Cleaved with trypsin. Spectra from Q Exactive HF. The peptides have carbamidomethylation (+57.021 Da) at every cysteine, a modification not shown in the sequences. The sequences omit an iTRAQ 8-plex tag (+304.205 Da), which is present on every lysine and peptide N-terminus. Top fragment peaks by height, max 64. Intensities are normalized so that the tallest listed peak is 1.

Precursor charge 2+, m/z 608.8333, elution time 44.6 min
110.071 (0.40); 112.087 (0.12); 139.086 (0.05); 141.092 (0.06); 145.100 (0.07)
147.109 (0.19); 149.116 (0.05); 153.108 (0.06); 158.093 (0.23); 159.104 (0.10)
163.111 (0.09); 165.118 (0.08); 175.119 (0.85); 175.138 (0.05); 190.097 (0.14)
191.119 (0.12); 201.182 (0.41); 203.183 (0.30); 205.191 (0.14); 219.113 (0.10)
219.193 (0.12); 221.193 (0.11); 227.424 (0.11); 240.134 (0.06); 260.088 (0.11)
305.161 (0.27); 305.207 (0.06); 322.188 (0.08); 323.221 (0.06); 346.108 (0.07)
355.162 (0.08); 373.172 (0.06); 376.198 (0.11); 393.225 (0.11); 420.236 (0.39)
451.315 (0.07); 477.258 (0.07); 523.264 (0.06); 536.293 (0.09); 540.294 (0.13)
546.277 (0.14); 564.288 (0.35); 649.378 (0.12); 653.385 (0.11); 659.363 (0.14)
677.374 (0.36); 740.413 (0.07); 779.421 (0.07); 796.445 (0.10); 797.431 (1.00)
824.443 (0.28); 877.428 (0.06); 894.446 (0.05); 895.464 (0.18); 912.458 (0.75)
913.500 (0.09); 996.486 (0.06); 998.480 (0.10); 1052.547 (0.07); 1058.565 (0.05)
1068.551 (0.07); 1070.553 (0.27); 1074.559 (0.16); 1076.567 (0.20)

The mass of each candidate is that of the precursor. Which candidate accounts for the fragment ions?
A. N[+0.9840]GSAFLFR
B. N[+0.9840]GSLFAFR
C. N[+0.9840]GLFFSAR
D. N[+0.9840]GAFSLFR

B fits best. Ion matches (b and y): 8 for A, 12 for B, 5 for C and 6 for D.

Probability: 0.99
What each peak is:
mz,ion
797.431,y7+
175.119,y1+
420.236,b1+
677.374,b4+
564.288,b3+
824.443,b5+
305.161,y2-NH3+
158.093,y1-NH3+
659.363,b4-H2O+
546.277,b3-H2O+
540.294,y4+
649.378,a4+
112.087,immonium R-NH3
191.119,internal FA-CO
653.385,y5+
376.198,y3-NH3+
393.225,y3+
219.113,internal FA
536.293,a3+
322.188,y2+
477.258,b2+
779.421,y7-H2O+
740.413,y6+
523.264,y4-NH3+